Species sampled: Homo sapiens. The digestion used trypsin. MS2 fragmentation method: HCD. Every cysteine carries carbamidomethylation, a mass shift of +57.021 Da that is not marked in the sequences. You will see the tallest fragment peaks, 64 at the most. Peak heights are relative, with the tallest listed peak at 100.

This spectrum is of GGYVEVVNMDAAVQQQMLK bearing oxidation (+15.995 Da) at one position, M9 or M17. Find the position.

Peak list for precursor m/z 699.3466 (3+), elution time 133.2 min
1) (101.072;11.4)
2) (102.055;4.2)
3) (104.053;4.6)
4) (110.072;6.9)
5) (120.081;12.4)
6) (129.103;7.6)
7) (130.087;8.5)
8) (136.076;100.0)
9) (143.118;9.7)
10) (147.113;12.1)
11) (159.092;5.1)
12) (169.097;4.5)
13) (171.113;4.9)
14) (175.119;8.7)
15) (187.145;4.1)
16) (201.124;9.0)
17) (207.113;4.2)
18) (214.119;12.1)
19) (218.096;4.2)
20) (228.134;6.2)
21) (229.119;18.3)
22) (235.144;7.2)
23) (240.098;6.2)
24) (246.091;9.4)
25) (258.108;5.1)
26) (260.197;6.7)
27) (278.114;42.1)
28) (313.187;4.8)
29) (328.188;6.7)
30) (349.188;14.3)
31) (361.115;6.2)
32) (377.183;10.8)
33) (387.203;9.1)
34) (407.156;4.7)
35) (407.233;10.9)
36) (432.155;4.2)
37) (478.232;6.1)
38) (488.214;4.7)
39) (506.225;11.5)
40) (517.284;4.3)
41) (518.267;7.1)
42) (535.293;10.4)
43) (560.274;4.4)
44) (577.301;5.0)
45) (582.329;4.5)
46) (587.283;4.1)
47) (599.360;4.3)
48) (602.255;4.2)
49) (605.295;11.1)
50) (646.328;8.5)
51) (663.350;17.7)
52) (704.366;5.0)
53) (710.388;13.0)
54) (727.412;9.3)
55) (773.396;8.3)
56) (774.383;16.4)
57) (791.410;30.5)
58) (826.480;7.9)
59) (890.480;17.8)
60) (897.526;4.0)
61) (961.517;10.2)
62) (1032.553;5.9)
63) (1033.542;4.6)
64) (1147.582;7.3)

Ion evidence (y5 at 663.350, y6 at 791.410 and y7 at 890.480) fits M17, not M9. The modification is located at M17, i.e. GGYVEVVNMDAAVQQQM(ox)LK.

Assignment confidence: near certain
Annotated peaks:
imm Y: 136.076
b3: 278.114
y6: 791.410
internal VE: 229.119
y7: 890.480
y5: 663.350
y6-NH3: 774.383
a4: 349.188
internal VN: 214.119
y1: 147.113
b5: 506.225
imm Q: 101.072
b6: 605.295
y3: 407.233
b4: 377.183
y4: 535.293
y8: 961.517
internal AV-CO: 143.118
internal NM: 246.091
y6-CH4SO: 727.412
internal VE-CO: 201.124
y5-NH3: 646.328
y1-NH3: 130.087
y7-CH4SO: 826.480
y1-H2O: 129.103
y10: 1147.582
y4-NH3: 518.267
y2: 260.197
internal VEV: 328.188
internal VQ: 228.134
a5: 478.232
y9: 1032.553
internal DAA: 258.108
a6: 577.301
b7: 704.366
internal AV: 171.113
internal VVN: 313.187
b5-H2O: 488.214
imm M: 104.053
y4-H2O: 517.284
internal NMDA: 432.155
imm E: 102.055
internal NM-CO: 218.096
b6-H2O: 587.283